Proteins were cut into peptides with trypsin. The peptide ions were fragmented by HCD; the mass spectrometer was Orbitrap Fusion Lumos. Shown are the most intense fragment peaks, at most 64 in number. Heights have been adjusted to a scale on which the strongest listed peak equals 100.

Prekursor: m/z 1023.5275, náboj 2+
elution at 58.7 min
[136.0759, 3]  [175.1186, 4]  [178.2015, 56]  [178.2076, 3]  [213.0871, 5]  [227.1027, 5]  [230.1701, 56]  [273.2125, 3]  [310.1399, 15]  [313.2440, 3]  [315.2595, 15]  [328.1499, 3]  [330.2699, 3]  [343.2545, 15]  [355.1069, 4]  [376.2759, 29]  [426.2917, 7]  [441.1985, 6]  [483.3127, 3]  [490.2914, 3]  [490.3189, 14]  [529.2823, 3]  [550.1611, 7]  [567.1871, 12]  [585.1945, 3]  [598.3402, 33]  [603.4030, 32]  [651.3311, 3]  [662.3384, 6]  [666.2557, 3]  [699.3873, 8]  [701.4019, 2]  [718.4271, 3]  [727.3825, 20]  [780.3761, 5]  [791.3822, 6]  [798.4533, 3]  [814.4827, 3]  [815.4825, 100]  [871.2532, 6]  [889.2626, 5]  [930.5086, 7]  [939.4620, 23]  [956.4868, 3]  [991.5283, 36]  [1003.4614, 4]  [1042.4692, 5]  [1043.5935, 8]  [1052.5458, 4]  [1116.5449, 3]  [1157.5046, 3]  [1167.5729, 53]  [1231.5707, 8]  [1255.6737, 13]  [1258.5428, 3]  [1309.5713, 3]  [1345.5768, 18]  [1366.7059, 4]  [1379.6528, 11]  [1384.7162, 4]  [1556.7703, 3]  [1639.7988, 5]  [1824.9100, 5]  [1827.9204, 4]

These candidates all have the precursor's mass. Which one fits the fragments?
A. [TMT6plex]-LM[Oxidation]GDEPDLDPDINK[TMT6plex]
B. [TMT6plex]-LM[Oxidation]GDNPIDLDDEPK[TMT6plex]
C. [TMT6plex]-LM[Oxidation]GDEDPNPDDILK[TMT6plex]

Choose A, [TMT6plex]-LM[Oxidation]GDEPDLDPDINK[TMT6plex]. Matched fragment ions of the b and y series: 17 for A, 6 for B and 10 for C.

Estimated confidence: 99%
Annotated peaks: intact tag (230.1701); a1+ (315.2595); b1+ (343.2545); y1+ (376.2759); b2-CH4SO+ (426.2917); PDLD internal (441.1985); b3-CH4SO+ (483.3127); b2+ (490.2914); y2+ (490.3189); b4-CH4SO+ (598.3402); y3+ (603.4030); b4+ (662.3384); y4-NH3+ (701.4019); y4+ (718.4271); b5-CH4SO+ (727.3825); b5+ (791.3822); y5-NH3+ (798.4533); y5+ (815.4825); y6+ (930.5086); b7-CH4SO+ (939.4620); parent-CH4SO++ (991.5283); b7+ (1003.4614); y7+ (1043.5935); b8-CH4SO+ (1052.5458); b8+ (1116.5449); b9-CH4SO+ (1167.5729); b9+ (1231.5707); y9+ (1255.6737); y10-H2O+ (1366.7059); b11-CH4SO+ (1379.6528); y10+ (1384.7162); y12+ (1556.7703); y13-CH4SO+ (1639.7988)